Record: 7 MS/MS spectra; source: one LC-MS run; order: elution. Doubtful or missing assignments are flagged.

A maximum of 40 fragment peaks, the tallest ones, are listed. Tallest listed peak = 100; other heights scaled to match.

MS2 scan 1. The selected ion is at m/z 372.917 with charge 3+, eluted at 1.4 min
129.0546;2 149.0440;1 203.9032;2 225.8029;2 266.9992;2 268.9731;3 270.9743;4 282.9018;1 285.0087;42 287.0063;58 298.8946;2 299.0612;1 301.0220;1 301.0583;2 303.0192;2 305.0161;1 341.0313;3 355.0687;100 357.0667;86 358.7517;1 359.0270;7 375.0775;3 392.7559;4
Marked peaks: -
Best hit: not identified

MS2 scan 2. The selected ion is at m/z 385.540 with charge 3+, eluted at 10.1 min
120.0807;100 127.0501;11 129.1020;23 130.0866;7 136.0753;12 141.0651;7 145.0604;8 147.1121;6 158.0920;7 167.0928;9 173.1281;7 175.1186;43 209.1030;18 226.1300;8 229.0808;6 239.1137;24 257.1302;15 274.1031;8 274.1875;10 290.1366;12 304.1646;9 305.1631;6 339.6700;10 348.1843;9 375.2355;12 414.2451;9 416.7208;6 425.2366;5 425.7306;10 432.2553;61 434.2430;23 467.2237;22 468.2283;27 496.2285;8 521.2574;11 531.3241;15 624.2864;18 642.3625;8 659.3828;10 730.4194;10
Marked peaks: y1 +K 147.11, y6 659.38, y7 +A 730.42, y8++ +H 434.24, b4 496.23, y1-H2O 129.10, y1-NH3 130.09, y8-H2O++ 425.24, y8-NH3++ 425.73
Best hit: TWHARLDAGK
Confidence: strong, 85%
Calculated mass: 1153.5992 Da
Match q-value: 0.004
Taxon: Arabidopsis thaliana

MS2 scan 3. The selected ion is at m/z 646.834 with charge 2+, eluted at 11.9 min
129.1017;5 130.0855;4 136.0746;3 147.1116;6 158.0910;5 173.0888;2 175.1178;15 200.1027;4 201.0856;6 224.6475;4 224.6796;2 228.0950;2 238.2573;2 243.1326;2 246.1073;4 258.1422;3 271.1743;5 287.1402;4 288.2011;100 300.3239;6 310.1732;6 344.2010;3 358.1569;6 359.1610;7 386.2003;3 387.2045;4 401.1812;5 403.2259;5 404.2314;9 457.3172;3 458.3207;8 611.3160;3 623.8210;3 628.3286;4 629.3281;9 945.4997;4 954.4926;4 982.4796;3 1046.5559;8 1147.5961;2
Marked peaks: -
Best hit: unassigned

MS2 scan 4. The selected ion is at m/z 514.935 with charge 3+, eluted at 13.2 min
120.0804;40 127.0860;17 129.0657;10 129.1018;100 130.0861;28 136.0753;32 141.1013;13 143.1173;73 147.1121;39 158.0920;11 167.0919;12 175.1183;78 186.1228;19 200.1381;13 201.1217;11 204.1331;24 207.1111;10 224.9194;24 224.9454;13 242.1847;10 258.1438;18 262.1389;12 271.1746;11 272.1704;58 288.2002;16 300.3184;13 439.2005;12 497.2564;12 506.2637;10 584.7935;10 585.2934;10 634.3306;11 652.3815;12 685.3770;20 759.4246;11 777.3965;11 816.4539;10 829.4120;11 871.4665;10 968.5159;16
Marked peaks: -
Best hit: no confident match

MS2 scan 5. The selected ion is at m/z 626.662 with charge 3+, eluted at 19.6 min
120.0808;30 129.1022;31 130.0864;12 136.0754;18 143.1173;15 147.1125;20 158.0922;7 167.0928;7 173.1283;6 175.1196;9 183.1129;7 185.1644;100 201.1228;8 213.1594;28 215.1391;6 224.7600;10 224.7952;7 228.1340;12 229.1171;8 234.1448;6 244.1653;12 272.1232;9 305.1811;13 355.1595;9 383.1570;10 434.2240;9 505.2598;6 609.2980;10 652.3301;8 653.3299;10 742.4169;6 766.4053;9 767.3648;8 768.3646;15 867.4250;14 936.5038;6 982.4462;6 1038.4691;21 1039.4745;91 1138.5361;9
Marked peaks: -
Best hit: unassigned

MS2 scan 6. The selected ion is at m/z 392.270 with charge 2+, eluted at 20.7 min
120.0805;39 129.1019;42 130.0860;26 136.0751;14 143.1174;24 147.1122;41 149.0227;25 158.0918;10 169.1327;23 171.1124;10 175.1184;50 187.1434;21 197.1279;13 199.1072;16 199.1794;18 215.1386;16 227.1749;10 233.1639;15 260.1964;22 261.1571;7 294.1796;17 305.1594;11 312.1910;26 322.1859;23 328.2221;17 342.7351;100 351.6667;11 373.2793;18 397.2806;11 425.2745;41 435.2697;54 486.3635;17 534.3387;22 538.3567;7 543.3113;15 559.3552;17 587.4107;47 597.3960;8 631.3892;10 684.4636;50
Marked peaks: y1 +K 147.11, y2 +I 260.20, y3 +L 373.28, y4 +I 486.36, y5 +T 587.41, y6 +P 684.46, y6++ 342.74, b2 +VP 197.13, y1-H2O 129.10, y1-NH3 130.09, a2 169.13, int. PTI-H2O 294.18, int. PTI 312.19, int. TIL 328.22, int. PTIL 425.27, int. PTILI 538.36
Best hit: VPTILIK
Confidence: very strong, 98%
Calculated mass: 782.5266 Da
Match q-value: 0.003
Taxon: Arabidopsis thaliana

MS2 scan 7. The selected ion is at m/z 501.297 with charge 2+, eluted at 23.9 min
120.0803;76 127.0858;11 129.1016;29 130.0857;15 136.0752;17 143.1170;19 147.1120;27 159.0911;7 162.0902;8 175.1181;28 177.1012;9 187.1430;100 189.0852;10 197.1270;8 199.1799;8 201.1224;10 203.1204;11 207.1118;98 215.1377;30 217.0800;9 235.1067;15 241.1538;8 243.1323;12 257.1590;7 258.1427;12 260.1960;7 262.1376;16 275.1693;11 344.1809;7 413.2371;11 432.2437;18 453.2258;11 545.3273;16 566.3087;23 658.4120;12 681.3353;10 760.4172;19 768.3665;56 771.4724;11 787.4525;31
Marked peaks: y1 +K 147.11, y2 +D 262.14, y4 +GI 432.24, y5 +L 545.33, y6 +I 658.41, y7 +E 787.45, b2 +TL 215.14, b3 +E 344.18, y1-H2O 129.10, y1-NH3 130.09, b2-H2O 197.13, a2 187.14, int. EILG 413.24
Best hit: TLEILGIDK
Confidence: strong, 95%
Calculated mass: 1000.5805 Da
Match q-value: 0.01
Likely co-fragmented peptide: SFSDIMFR/2 at m/z 501.74, with y1 175.12, b2 235.11, y3 453.23, y4 566.31, y5 681.34, y6 768.37

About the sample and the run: The sample was obtained from Arabidopsis thaliana. Protease for the digest: trypsin. The fragmentation method was HCD, and the measurements were made on LTQ.